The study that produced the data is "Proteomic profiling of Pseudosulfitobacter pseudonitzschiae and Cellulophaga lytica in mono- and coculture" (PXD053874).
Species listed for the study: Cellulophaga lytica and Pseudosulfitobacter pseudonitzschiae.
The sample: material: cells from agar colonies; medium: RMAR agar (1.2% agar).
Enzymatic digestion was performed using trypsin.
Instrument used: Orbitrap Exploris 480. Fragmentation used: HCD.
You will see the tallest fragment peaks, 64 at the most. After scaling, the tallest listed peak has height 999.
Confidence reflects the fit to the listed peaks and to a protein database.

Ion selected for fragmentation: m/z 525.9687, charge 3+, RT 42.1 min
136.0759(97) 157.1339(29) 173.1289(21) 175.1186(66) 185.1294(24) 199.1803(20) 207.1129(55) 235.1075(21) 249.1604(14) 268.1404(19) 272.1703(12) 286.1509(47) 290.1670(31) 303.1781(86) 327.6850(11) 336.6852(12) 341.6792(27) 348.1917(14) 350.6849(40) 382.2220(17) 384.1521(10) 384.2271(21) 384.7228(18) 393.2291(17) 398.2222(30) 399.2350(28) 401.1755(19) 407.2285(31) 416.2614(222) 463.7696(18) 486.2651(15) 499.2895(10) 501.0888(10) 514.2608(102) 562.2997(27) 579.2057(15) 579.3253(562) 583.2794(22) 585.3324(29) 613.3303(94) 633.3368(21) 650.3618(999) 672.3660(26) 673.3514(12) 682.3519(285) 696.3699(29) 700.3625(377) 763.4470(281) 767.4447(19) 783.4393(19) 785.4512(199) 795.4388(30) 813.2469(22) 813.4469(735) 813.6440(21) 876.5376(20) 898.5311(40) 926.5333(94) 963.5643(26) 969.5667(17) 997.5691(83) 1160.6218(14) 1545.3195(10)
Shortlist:
* DREIVSLIAYLQR	firm, 99%
PTMs: none; Monoisotopic mass: 1574.8780 Da; Matched intensity: 94%; Source protein: cytochrome-c oxidase (Celly_2050, F0RE97); Precursor neutral mass: 1574.884 Da; Stretches of unproven order: D1-E3
Marked peaks: 175.1186 -> y1, 303.1781 -> y2, 416.2614 -> y3, 579.3253 -> y4, 290.1670 -> y4^2, 650.3618 -> y5, 763.4470 -> y6, 382.2220 -> y6^2, 876.5376 -> y7, 963.5643 -> y8, 401.1755 -> b3, 514.2608 -> b4, 613.3303 -> b5, 700.3625 -> b6, 350.6849 -> b6^2, 813.4469 -> b7, 407.2285 -> b7^2, 926.5333 -> b8, 463.7696 -> b8^2, 997.5691 -> b9, 499.2895 -> b9^2, 1160.6218 -> b10, 286.1509 -> y2-NH3, 399.2350 -> y3-NH3, 562.2997 -> y4-NH3, 633.3368 -> y5-NH3, 384.1521 -> b3-NH3, 682.3519 -> b6-H2O, 341.6792 -> b6-H2O^2, 795.4388 -> b7-H2O, 398.2222 -> b7-H2O^2, 486.2651 -> a4, 585.3324 -> a5, 672.3660 -> a6, 785.4512 -> a7, 898.5311 -> a8, 969.5667 -> a9, 157.1339 -> int. IA-CO, 185.1294 -> int. IA, 207.1129 -> int. AY-CO, 235.1075 -> int. AY, 348.1917 -> int. IAY, 136.0759 -> immonium Y